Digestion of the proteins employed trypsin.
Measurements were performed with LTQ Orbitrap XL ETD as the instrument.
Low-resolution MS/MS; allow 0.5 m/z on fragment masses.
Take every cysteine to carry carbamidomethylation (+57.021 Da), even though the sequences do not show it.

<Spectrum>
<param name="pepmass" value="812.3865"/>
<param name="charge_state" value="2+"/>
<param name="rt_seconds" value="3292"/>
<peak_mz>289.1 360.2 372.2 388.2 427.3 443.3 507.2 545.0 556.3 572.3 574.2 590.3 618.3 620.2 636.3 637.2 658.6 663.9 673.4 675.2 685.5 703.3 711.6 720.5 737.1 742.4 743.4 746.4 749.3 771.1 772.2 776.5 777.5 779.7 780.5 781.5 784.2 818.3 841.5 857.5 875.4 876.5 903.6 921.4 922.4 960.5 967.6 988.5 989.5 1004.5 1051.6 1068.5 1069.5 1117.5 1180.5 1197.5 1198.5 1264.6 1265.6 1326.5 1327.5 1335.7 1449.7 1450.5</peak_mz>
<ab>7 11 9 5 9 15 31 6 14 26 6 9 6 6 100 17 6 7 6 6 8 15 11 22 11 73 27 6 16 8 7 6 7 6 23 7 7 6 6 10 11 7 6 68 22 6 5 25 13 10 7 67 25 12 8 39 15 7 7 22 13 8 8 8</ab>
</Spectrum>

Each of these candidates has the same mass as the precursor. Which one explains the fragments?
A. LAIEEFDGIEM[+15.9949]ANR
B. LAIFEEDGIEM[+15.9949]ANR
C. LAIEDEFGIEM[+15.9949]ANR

Choice A (LAIEEFDGIEM[+15.9949]ANR). The b and y ions that match come to 21 for A, 19 for B and 17 for C.

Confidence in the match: 0.99
Fragment matches:
636.3  y5
921.4  y8
1068.5  y9
1197.5  y10
507.2  y4
988.5  b9
1069.5  y9 M+1
1326.5  y11
720.5  y12 2+
922.4  y8 M+1
637.2  y5 M+1
749.3  y6
703.3  b6
1198.5  y10 M+1
556.3  b5
989.5  b9 M+1
1327.5  y11 M+1
1117.5  b10
360.2  y3
875.4  b8
590.3  y10-H2O 2+
427.3  b4
1335.7  b12
1180.5  y10-NH3
1450.5  b13 M+1
1449.7  b13
876.5  b8 M+1
663.9  y11 2+
1264.6  b11
1265.6  b11 M+1
289.1  y2
675.2  a6
618.3  y5-H2O
960.5  a9
818.3  b7